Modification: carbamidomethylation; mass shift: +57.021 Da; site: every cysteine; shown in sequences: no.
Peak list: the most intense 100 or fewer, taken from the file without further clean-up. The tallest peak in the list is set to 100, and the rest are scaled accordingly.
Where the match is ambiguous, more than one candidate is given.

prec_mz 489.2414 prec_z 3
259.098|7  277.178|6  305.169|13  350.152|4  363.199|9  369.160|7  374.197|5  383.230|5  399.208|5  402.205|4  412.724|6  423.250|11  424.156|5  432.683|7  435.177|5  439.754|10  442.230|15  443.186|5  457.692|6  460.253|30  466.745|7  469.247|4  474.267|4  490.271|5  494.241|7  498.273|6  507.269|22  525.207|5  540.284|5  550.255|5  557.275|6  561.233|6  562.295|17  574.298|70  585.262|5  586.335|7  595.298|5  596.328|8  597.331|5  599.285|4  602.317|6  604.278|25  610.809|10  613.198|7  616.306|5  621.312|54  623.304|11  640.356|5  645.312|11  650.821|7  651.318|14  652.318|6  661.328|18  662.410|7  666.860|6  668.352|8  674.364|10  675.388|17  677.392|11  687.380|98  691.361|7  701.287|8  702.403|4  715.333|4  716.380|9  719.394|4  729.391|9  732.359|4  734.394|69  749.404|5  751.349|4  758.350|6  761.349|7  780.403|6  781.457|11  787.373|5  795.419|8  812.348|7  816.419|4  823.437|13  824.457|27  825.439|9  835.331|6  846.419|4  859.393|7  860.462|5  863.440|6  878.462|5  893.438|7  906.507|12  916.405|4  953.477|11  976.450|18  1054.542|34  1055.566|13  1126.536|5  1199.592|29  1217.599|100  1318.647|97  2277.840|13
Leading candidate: FTYTEHLNPSTR (0.99)
PTMs: none
Calculated mass: 1464.6997 Da
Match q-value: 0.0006
Neutral mass: 1464.702 Da
Fragment annotation:
y3	363.20
y4	460.25
y5	574.30
y6	687.38
y7++	412.72
y8	953.48
y9	1054.54
y10	1217.60
y11	1318.65
y5-NH3	557.28
y10-H2O	1199.59
y11-H2O++	650.82
y11-NH3++	651.32
int EHLN	494.24

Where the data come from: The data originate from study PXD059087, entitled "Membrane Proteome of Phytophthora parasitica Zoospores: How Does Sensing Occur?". The sample is from Phytophthora nicotianae. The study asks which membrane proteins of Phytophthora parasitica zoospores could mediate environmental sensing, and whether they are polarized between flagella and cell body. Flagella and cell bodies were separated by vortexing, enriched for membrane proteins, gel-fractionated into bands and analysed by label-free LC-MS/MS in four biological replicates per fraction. Flagella and cell bodies separated, membrane proteins enriched (Mem-PER kit), SDS-PAGE gel bands trypsin-digested, C18 desalted; nanoElute C18 Aurora column, timsTOF Pro, positive DDA-PASEF, PEAKS label-free quantification. Conditions of this sample: material: zoospore flagella membrane fraction; time: zoospore stage; medium: V8 liquid medium, then 2% water agar for 7 days, zoospores released in water; extract: membrane-enriched (Mem-PER), SDS-PAGE gel band in-gel tryptic digest. The sample was digested using trypsin. The mass spectrometer was timsTOF Pro.